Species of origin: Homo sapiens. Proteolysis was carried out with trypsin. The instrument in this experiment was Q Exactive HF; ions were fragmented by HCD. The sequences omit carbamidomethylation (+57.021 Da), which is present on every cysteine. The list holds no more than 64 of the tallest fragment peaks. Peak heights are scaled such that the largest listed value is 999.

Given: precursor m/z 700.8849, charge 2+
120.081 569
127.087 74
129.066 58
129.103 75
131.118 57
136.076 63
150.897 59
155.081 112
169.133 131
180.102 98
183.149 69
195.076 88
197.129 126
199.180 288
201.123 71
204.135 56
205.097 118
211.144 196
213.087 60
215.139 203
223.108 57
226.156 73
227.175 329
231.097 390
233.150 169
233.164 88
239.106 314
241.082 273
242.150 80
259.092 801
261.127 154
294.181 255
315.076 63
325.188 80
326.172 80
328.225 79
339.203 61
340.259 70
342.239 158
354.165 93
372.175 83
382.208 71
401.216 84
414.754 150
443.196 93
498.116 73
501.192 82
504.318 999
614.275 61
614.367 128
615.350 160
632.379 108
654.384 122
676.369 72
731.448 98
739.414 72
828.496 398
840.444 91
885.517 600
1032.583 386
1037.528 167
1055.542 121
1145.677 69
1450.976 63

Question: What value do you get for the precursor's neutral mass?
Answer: Computed: 1399.755 Da. Method: (m/z − 1.00728) × 2.

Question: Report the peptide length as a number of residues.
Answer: The peptide has 13 residues.

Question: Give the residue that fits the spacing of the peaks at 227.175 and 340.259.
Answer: gap=113.084; residue=leucine or isoleucine (L/I); residue mass=113.084

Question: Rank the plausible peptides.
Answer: LLLQGEADQSLLT (firm, 99%)

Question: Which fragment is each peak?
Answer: 199.180 = a2, 215.139 = y2-H2O, 227.175 = b2, 233.150 = y2, 328.225 = y3-H2O, 340.259 = b3, 654.384 = b6, 840.444 = b8, 1037.528 = b10-H2O, 1055.542 = b10

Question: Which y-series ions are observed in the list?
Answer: y2.

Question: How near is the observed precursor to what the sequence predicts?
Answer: The calculated m/z equals 700.8852; accordingly, the error equals -0.4 ppm.

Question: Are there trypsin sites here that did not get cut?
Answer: There are none.